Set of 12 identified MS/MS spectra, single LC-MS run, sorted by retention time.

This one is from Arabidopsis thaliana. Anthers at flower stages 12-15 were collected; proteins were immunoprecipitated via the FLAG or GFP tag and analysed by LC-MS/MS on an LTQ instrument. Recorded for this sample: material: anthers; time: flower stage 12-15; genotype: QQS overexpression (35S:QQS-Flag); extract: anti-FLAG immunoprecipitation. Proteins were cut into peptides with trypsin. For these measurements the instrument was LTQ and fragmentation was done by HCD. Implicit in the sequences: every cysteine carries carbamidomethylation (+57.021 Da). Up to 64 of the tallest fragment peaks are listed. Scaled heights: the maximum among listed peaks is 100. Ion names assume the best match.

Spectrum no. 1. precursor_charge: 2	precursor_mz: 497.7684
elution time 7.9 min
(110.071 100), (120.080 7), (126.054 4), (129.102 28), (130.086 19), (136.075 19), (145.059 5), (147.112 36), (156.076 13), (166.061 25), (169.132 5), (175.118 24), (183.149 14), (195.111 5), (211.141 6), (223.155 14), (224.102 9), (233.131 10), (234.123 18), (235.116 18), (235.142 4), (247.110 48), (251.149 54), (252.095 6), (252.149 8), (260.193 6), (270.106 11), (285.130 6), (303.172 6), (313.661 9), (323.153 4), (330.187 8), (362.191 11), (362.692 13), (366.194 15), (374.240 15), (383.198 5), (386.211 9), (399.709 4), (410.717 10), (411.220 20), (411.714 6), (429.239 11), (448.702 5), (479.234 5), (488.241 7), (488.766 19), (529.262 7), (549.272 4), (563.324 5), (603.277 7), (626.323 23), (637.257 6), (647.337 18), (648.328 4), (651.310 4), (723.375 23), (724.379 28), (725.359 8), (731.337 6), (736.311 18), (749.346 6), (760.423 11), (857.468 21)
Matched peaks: y1 +K = 147.112; y4 +AGV = 374.240; y7 +ASD = 647.337; y8 +I = 760.423; y9 +P = 857.468; y9(2+) = 429.239; b2 +HP = 235.116; b8 = 749.346; y1-H2O = 129.102; y1-NH3 = 130.086; b3-H2O = 330.187; b6-H2O = 603.277; b8-H2O = 731.337; parent-H2O(2+) = 488.766; H immonium = 110.071
Peptide matches:
- HPIASDAGVK [high, 99%]
Calculated mass: 993.5243 Da
Error: -2.1 ppm
Explained intensity: 36%
Precursor neutral mass: 993.522 Da
Residues the ladder does not order: A4-D6, A7-G8

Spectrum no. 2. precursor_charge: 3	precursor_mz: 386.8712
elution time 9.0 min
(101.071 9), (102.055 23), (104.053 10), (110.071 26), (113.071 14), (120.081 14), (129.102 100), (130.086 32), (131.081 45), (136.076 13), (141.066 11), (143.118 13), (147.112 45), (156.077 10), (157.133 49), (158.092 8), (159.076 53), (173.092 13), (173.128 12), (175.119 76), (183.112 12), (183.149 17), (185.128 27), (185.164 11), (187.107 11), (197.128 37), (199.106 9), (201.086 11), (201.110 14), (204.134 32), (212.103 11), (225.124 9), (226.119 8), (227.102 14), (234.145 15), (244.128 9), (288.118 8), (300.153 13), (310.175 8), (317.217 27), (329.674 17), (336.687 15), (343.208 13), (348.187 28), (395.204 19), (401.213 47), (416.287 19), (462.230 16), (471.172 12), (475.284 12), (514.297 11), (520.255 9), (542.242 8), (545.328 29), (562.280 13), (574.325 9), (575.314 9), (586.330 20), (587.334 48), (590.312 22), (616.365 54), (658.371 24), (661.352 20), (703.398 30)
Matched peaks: y1 +K = 147.112; y2(2+) +N = 131.081; y3 +S = 348.187; y5 +DV = 562.280; y1-H2O = 129.102; y1-NH3 = 130.086; y2-NH3 = 244.128; E immonium = 102.055
Peptide matches:
- KLPEEDVSNK [fairly high, 90%]
Calculated mass: 1157.5928 Da
Error: -0.9 ppm
Explained intensity: 21%
Precursor neutral mass: 1157.592 Da
Residues the ladder does not order: K1-E5, D6-V7

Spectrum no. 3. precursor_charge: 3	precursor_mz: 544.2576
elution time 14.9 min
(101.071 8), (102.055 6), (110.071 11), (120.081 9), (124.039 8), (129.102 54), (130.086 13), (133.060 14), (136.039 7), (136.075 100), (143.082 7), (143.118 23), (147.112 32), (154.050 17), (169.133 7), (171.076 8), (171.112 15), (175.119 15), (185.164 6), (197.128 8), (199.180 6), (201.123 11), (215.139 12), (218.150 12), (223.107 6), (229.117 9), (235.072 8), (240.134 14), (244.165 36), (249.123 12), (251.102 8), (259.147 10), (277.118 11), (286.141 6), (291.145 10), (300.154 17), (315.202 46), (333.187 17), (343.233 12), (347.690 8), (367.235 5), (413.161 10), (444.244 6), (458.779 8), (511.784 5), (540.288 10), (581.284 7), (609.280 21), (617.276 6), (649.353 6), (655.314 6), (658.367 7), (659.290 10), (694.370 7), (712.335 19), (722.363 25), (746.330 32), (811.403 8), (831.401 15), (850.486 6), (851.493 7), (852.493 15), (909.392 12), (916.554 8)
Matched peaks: y1 +K = 147.112; y2 +A = 218.150; y3 +P = 315.202; y7 = 746.330; y8 +Y = 909.392; b4 = 413.161; b6 +PV = 609.280; b7 +L = 722.363; y1-H2O = 129.102; y1-NH3 = 130.086; y2-NH3 = 201.123; b7-CH4SO = 658.367; a6 = 581.284; a7 = 694.370; H immonium = 110.071; Y immonium = 136.075
Peptide matches:
- GM(+15.99)AHPVLYSDNDPAK [high, 99%]
Calculated mass: 1629.7457 Da
Error: +3.2 ppm
Explained intensity: 45%
Precursor neutral mass: 1629.751 Da
Residues the ladder does not order: G1-H4, P5-V6, S9-D12

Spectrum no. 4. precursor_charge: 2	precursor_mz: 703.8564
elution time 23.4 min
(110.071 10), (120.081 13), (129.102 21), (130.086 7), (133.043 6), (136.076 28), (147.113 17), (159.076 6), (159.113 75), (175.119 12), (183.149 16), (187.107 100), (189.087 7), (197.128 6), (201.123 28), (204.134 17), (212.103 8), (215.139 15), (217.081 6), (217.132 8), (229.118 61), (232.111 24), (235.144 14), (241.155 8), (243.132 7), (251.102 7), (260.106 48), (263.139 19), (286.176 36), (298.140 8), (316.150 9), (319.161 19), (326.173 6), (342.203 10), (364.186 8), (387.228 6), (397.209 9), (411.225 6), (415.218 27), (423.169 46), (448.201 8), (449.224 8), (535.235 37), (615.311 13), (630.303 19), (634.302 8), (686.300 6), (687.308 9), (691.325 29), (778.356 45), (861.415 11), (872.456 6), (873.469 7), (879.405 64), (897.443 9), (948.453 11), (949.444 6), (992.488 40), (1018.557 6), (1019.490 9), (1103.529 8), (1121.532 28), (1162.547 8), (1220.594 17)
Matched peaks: y1 +K = 147.113; y2 +G = 204.134; y3 +D = 319.161; y4 +E = 448.201; y5 +S = 535.235; y6 +V = 634.302; y7 +G = 691.325; y8 +S = 778.356; y9 +T = 879.405; y10 +L = 992.488; y11 +E = 1121.532; y12 +V = 1220.594; b2 +SV = 187.107; b3 +V = 286.176; b4 +E = 415.218; y1-H2O = 129.102; y1-NH3 = 130.086; y11-H2O = 1103.529; b4-H2O = 397.209; a2 = 159.113; internal-TS = 189.087; internal-LT-H2O = 197.128; internal-VE-CO = 201.123; internal-LT = 215.139; internal-SE = 217.081; internal-VE = 229.118; internal-EL = 243.132; internal-VSE-H2O = 298.140; internal-VSE = 316.150; internal-VEL = 342.203
Peptide matches:
- SVVELTSGVSEDGK [high, 99%]
Calculated mass: 1405.6937 Da
Error: +3.3 ppm
Explained intensity: 64%
Precursor neutral mass: 1405.698 Da
Residues the ladder does not order: S1-V2

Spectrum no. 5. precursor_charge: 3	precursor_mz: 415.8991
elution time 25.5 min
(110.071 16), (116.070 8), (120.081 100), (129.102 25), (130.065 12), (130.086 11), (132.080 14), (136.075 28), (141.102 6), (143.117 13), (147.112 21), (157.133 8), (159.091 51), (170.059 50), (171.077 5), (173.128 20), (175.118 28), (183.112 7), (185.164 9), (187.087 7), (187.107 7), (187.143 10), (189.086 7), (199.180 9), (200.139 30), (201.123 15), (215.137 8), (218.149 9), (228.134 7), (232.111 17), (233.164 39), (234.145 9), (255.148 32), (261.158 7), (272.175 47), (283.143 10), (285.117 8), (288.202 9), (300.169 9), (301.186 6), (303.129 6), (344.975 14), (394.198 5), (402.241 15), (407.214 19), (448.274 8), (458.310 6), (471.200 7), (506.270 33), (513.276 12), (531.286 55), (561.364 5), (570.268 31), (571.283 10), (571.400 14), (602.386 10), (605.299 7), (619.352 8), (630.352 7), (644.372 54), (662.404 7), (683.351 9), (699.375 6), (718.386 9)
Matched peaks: y1 +K = 147.112; y2 +S = 234.145; y4 +TL = 448.274; y5 +I = 561.364; y6 +T = 662.404; b4 = 471.200; y1-H2O = 129.102; y1-NH3 = 130.086; y5-H2O(2+) = 272.175; H immonium = 110.071
Peptide matches:
- HVSM(+15.99)ITITLSK [fairly high, 90%]
Calculated mass: 1244.6799 Da
Error: -3.5 ppm
Explained intensity: 14%
Precursor neutral mass: 1244.675 Da
Residues the ladder does not order: H1-M4, T8-L9

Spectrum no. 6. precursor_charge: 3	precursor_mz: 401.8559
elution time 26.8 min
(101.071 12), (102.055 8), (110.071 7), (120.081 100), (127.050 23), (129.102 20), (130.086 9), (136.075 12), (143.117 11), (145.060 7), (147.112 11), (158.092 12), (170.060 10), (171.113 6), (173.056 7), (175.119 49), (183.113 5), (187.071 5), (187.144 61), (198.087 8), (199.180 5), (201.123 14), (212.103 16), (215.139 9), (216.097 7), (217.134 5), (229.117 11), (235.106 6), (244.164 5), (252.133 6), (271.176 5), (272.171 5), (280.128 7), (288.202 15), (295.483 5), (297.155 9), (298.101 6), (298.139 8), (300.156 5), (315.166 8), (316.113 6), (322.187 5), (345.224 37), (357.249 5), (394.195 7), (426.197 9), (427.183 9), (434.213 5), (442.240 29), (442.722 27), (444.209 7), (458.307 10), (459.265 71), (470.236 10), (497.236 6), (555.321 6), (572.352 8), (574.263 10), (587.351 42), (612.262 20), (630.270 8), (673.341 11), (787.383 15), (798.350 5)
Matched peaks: y1 +R = 175.119; y2 +F = 322.187; y5 +VDH = 673.341; y6 +N = 787.383; y6(2+) = 394.195; y7(2+) +P = 442.722; y7(3+) = 295.483; b2 +GD = 173.056; y1-NH3 = 158.092; y7-NH3(2+) = 434.213; a2 = 145.060; internal-PNVD = 426.197; H immonium = 110.071; F immonium = 120.081
Peptide matches:
- GDFPNVDHFR [high, 99%]
Calculated mass: 1202.5469 Da
Error: -0.8 ppm
Explained intensity: 29%
Precursor neutral mass: 1202.546 Da
Residues the ladder does not order: G1-D2, V6-H8

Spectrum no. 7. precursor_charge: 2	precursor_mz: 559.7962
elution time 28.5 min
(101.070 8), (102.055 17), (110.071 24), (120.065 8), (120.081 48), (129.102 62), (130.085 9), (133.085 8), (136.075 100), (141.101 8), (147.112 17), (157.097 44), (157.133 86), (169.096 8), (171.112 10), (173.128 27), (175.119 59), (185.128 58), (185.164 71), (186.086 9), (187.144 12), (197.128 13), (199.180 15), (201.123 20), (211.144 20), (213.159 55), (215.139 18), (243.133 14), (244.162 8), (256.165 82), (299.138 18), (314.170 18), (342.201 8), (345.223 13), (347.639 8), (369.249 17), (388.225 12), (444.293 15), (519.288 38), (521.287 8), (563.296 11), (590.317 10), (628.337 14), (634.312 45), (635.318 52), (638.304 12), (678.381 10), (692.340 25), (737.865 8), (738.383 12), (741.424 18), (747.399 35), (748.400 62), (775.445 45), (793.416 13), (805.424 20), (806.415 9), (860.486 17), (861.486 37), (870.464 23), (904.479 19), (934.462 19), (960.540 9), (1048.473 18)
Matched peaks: y1 +R = 175.119; y4 +M(+15.99)LQ = 563.296; y5 +E = 692.340; y6 +I = 805.424; y7 +E = 934.462; b2 +AL = 185.128; b3 +E = 314.170; y5-CH4SO = 628.337; y6-CH4SO = 741.424; y7-CH4SO = 870.464; a2 = 157.133; Q immonium = 101.070; E immonium = 102.055
Peptide matches:
- ALEIEM(+15.99)LQR [high, 99%]
Calculated mass: 1117.5801 Da
Error: -2.1 ppm
Explained intensity: 23%
Precursor neutral mass: 1117.578 Da
Residues the ladder does not order: A1-L2, M6-Q8

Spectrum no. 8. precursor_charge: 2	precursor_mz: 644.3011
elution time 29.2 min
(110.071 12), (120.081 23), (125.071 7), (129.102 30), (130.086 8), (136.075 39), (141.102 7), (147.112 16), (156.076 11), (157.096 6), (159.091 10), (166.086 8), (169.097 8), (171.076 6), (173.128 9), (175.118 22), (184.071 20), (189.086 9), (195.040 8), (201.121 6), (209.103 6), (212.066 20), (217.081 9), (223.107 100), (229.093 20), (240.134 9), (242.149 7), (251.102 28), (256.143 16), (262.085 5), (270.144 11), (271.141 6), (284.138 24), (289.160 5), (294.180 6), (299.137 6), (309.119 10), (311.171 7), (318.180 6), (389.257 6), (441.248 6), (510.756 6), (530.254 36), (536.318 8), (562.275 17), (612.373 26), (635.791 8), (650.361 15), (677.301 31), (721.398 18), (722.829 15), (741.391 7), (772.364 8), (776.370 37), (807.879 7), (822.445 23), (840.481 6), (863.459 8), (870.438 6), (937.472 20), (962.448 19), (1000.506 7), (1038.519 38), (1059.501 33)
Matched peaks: y1 +R = 175.118; y2 +N = 289.160; y4 +CI = 562.275; y5 +D = 677.301; y6 +V = 776.370; y7 +W = 962.448; y8 +P = 1059.501; y8(2+) = 530.254; b2 +NN = 229.093; b2-NH3 = 212.066; b3-NH3 = 309.119; W immonium = 159.091
Peptide matches:
- NNPWVDCINR [high, 99%]
Calculated mass: 1286.5826 Da
Error: +3.9 ppm
Explained intensity: 27%
Precursor neutral mass: 1286.588 Da
Residues the ladder does not order: C7-I8

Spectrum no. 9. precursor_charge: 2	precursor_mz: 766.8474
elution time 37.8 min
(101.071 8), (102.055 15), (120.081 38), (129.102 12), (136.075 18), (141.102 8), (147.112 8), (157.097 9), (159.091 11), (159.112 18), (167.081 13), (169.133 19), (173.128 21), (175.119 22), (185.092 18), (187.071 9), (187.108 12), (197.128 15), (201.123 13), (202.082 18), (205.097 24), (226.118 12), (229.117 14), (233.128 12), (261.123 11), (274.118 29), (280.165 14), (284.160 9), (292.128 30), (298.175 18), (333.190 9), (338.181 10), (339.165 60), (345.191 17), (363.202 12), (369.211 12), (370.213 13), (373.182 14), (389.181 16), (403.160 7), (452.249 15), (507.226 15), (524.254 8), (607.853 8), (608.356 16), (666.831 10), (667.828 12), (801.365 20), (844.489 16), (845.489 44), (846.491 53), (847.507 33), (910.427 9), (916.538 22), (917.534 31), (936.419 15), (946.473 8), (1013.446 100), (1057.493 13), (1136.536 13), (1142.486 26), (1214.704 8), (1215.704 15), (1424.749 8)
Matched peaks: y1 +R = 175.119; y2 +Y = 338.181; y5 +NYW = 801.365; y7 +PD = 1013.446; y7(2+) = 507.226; y8 +E = 1142.486; b2 +FG = 205.097; b3 +S = 292.128; b3-H2O = 274.118; b4-H2O = 373.182; E immonium = 102.055; F immonium = 120.081; Y immonium = 136.075; W immonium = 159.091
Peptide matches:
- FGSVEPDNYWYR [high, 99%]
Calculated mass: 1531.6732 Da
Error: +4.6 ppm
Explained intensity: 32%
Precursor neutral mass: 1531.680 Da
Residues the ladder does not order: F1-G2, P6-D7, N8-W10

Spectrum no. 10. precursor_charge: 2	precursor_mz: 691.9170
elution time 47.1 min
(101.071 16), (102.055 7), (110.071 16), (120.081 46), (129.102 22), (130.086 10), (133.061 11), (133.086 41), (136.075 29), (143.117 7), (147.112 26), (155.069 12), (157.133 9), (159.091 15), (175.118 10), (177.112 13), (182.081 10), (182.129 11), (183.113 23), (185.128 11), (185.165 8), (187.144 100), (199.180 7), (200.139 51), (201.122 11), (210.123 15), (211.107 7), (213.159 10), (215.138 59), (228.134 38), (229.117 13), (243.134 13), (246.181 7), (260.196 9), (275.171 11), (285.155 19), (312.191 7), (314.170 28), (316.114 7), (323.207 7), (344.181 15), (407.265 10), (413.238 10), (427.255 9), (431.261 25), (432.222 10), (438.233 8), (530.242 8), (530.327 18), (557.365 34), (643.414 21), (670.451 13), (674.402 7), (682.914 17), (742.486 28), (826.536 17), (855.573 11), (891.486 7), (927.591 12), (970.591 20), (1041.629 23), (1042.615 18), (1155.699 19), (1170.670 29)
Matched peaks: y1 +K = 147.112; y2 +V = 246.181; y5 +PTL = 557.365; y6 +L = 670.451; y8 +GV = 826.536; y9 +T = 927.591; y10 +D = 1042.615; y11 +I = 1155.699; b2 +QV = 228.134; y1-H2O = 129.102; y1-NH3 = 130.086; b2-H2O = 210.123; b2-NH3 = 211.107; b3-H2O = 323.207; b4-H2O = 438.233; a1 = 101.071; a2 = 200.139; parent-H2O(2+) = 682.914; internal-LPT = 312.191
Peptide matches:
- QVIDTGVLPTLVK [high, 99%]
Calculated mass: 1381.8181 Da
Error: +1.0 ppm
Explained intensity: 30%
Precursor neutral mass: 1381.819 Da
Residues the ladder does not order: Q1-V2, G6-V7, P9-L11

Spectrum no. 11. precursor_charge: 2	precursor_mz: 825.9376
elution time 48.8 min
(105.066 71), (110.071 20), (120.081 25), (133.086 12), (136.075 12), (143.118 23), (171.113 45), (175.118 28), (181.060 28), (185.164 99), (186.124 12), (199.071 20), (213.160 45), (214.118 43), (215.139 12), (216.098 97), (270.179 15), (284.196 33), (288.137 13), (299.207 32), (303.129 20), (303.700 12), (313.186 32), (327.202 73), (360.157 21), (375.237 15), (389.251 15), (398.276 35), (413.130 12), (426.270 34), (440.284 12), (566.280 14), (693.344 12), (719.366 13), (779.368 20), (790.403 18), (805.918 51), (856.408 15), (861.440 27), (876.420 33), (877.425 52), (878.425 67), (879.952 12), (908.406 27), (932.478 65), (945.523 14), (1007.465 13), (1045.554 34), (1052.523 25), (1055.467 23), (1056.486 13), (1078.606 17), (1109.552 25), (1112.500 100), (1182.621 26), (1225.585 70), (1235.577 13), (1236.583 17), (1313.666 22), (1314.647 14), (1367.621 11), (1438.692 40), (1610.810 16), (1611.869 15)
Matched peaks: y1 +R = 175.118; y3 +LT = 389.251; y6 +CTE = 779.368; y7 +E = 908.406; y9 +GF = 1112.500; y10 +L = 1225.585; y13 +GGV = 1438.692; b2 +VI = 213.160; b3 +G = 270.179; b4 +G = 327.202; b5 +V = 426.270; a2 = 185.164; a4 = 299.207; a5 = 398.276; internal-GGV = 214.118; F immonium = 120.081
Peptide matches:
- VIGGVLGFECTELTR [fairly high, 90%]
Calculated mass: 1649.8447 Da
Error: +9.7 ppm
Explained intensity: 37%
Precursor neutral mass: 1649.861 Da
Residues the ladder does not order: V1-I2, G7-F8, C10-E12, L13-T14

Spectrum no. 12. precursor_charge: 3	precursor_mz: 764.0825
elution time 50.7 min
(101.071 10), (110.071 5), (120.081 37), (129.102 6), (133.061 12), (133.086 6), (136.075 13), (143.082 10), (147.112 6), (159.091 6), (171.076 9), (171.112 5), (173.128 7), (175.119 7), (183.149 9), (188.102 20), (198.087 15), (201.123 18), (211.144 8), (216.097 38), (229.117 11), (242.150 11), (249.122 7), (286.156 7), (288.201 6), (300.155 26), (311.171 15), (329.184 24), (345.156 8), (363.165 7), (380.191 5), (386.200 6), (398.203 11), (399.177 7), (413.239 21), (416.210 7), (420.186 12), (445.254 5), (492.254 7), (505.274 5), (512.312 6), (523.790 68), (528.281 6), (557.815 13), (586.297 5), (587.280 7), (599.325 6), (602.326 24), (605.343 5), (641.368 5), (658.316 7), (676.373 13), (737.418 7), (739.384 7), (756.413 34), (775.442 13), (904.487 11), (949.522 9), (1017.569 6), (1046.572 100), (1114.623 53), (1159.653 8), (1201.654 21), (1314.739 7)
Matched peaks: y1 +R = 175.119; y5 = 505.274; y6 +P = 602.326; y7 +H = 739.384; y9 +PL = 949.522; y10 +P = 1046.572; y10(2+) = 523.790; y11 +I = 1159.653; b2 +NT = 216.097; b3 +F = 363.165; b4 +G = 420.186; b2-H2O = 198.087; b3-H2O = 345.156; b6-H2O = 586.297; b6-NH3 = 587.280; b7-NH3 = 658.316; a2 = 188.102; internal-AA = 143.082; internal-GL = 171.112; internal-SL-CO = 173.128; internal-IP-CO = 183.149; internal-SL = 201.123; internal-IP = 211.144; internal-LQ = 242.150; internal-TF = 249.122; internal-SLQ-H2O = 311.171; internal-SLQ = 329.184; internal-GSLQ = 386.200; internal-PPLH = 445.254; Q immonium = 101.071; H immonium = 110.071; F immonium = 120.081
Peptide matches:
- NTFGLAAAGSLQIPPLHPATSAR [fairly high, 90%]
Calculated mass: 2289.2230 Da
Error: +1.2 ppm
Explained intensity: 59%
Precursor neutral mass: 2289.226 Da
Residues the ladder does not order: N1-T2, L5-Q12, P15-L16, A19-A22